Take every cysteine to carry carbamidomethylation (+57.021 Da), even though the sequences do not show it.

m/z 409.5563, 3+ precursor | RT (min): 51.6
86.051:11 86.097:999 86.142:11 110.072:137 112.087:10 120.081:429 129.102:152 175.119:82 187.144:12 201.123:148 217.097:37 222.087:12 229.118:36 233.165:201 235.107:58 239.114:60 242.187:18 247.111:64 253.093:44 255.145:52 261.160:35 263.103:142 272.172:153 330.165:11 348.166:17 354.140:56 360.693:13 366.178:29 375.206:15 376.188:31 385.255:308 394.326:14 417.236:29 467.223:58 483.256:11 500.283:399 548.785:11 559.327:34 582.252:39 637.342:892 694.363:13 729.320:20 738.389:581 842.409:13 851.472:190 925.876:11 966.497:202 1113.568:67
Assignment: IFDLTHDIPR (99%)
Modifications: none; Chemical formula: C56H87N15O16; Bonds covered: 9 of 9; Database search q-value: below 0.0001; Residues the ladder does not order: none
Fragment annotation:
imm(L/I) 86.097
imm(H) 110.072
imm(R-17) 112.087
imm(F) 120.081
y(1) 175.119
int DL-28 201.123
int DL 229.118
a(2) 233.165
int FD-28 235.107
int TH 239.114
int HD 253.093
y(2)-17 255.145
b(2) 261.160
int FD 263.103
y(2) 272.172
int DLT 330.165
int THD 354.140
y(6)-18^2+ 360.693
int HDI 366.178
b(3) 376.188
y(3) 385.255
y(7)-18^2+ 417.236
int DLTH 467.223
y(4)-17 483.256
y(4) 500.283
y(5) 637.342
y(6) 738.389
b(7) 842.409
y(7) 851.472
y(8) 966.497
y(9) 1113.568

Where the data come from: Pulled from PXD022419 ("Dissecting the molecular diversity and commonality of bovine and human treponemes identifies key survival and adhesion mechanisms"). Conditions of this sample: organism: Treponema phagedenis; material: cell pellet. The proteins were cleaved with trypsin. Note that the instrument was Q Exactive.